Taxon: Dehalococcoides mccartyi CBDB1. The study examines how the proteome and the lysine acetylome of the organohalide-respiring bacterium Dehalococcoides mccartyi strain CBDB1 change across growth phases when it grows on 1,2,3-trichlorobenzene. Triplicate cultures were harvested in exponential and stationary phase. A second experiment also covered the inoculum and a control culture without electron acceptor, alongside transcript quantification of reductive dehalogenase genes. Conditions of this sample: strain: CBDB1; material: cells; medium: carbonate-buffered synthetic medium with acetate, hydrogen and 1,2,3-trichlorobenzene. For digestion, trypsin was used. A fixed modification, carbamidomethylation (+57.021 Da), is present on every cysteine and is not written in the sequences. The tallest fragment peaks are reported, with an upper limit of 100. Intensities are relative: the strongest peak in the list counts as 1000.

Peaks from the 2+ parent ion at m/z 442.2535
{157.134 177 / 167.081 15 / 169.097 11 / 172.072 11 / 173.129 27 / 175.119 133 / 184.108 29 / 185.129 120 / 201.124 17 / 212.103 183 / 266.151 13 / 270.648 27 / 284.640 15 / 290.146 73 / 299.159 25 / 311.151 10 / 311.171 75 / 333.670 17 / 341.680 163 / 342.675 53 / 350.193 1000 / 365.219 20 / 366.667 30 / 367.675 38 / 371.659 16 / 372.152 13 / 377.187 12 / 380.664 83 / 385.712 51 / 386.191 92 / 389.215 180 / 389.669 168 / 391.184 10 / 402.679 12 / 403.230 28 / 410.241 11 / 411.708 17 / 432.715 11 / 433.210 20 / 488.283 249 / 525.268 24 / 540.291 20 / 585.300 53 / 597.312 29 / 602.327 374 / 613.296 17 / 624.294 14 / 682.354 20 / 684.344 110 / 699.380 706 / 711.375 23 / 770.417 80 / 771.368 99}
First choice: IAPNVVDR
How sure: 0.99
Other possibilities: none close
Mods: none | Formula: C38H66N12O12 | Calculated monoisotopic mass: 882.4923 Da | Mass error: +0.1 ppm | Organism: Dehalococcoides mccartyi | Measured neutral mass: 882.492 Da
Peak annotations:
157.13: a2
169.10: internal AP
175.12: y1
184.11: internal PN-CO
185.13: b2
212.10: internal PN
290.15: y2
311.17: internal PNV
341.68: y6-NH3 2+
350.19: y6 2+
385.71: y7 2+
389.22: y3
410.24: internal PNVV
488.28: y4
525.27: internal PNVVD
585.30: y5-NH3
602.33: y5
682.35: y6-NH3
699.38: y6
770.42: y7